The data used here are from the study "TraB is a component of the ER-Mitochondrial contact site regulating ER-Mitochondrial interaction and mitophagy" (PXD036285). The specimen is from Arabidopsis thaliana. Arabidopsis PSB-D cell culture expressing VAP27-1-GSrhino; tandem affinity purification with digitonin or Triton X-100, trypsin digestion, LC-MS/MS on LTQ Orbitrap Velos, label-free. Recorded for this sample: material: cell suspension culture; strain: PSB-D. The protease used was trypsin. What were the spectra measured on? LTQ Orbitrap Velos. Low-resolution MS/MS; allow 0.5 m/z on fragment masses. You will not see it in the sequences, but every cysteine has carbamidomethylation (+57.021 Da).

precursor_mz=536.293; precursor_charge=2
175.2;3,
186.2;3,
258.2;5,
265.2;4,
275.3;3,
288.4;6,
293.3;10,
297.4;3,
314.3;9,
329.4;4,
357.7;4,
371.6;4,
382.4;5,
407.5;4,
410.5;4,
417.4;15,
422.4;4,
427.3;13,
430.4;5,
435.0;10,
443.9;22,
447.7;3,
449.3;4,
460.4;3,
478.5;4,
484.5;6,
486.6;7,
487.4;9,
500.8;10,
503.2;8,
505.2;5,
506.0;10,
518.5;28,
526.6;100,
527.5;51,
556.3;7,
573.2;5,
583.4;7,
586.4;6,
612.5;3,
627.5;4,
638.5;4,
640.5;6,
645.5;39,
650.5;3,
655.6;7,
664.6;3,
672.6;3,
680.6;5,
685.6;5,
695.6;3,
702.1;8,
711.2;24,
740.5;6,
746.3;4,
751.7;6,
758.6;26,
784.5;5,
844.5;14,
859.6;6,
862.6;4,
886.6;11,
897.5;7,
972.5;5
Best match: ANQLEVEIR - 0.99
Molecular formula: C45H78N14O16
Monoisotopic mass: 1070.5720 Da
Fragment matches: y1 = 175.2; b2 = 186.2; y2 = 288.4; b3-NH3 = 297.4; b3 = 314.3; b4-NH3 = 410.5; y3 = 417.4; b4 = 427.3; y7-H2O^2 = 435.0; y7^2 = 443.9; y8^2 = 500.8; b5 = 556.3; b6-NH3 = 638.5; y5 = 645.5; b6 = 655.6; y6-H2O = 740.5; y6 = 758.6; b7 = 784.5; y7 = 886.6; b8 = 897.5